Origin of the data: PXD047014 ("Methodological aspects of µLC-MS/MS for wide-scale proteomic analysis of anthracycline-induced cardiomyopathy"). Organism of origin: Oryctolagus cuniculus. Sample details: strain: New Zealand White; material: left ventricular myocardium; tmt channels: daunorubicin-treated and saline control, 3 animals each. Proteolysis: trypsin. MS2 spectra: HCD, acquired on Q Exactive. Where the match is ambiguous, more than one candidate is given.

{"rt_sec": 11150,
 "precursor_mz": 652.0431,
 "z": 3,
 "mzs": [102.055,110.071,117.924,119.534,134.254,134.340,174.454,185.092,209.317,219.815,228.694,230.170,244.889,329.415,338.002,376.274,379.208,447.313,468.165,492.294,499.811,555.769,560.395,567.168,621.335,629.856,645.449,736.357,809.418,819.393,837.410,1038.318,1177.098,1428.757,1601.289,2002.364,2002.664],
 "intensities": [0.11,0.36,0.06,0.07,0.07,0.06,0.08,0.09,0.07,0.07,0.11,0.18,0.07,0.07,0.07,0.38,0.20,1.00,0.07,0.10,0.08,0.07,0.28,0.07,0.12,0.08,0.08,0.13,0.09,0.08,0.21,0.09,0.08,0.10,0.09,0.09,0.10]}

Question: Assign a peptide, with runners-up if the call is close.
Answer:
1. LQHLEDTLTTELIAK[TMT6plex] 0.99

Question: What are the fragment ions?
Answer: 376.274 = y1, 447.313 = y2, 560.395 = y3, 379.208 = b3, 492.294 = b4, 621.335 = b5, 736.357 = b6, 837.410 = b7, 819.393 = b7-H2O, 809.418 = a7, 102.055 = E immonium, 110.071 = H immonium, 230.170 = tag ion

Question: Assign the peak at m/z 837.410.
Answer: m/z 837.410 = b7; the first 7 residues (LQHLEDT), charge 1+.

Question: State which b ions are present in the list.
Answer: b3, b4, b5, b6 and b7.